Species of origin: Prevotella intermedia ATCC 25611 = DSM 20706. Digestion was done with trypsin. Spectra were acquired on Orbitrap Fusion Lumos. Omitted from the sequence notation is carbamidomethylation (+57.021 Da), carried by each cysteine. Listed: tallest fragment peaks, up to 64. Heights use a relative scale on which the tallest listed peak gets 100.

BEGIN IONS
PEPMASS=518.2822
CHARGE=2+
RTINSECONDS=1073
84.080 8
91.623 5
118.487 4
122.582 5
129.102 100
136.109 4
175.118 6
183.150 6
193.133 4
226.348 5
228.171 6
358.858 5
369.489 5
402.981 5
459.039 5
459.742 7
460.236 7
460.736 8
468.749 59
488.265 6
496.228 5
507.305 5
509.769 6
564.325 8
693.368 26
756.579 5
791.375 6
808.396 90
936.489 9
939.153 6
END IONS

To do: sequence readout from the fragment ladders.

For the precursor at m/z 518.2822 in charge state 2+, the neutral mass is 1034.550 Da.

Take water plus a proton (19.018) as the start and read the y series from the C-terminus:
y1 175.118: +156.100 = R
y? 564.325: +389.207 = a gap (residues unknown)
y? 693.368: +129.043 = E
y? 808.396: +115.028 = D
y? 936.489: +128.093 = K
From the final y ion to the full peptide (MH+): 99.07 = V

That gives VKDE[389.207]R; these steps do not settle the rest.

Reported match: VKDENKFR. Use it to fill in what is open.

NKF weighs 389.206, for the gap of 389.207.
Whole peptide: calculated 1034.551 Da, measured 1034.550.

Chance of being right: 0.99
What each peak is: 84.08 is imm. K-NH3, 175.12 is y1, 228.17 is b2, 459.74 is y7-H2O^2+, 460.24 is y7-NH3^2+, 468.75 is y7^2+, 509.77 is prec-NH3^2+, 564.33 is y4, 693.37 is y5, 791.38 is y6-NH3, 808.40 is y6, 936.49 is y7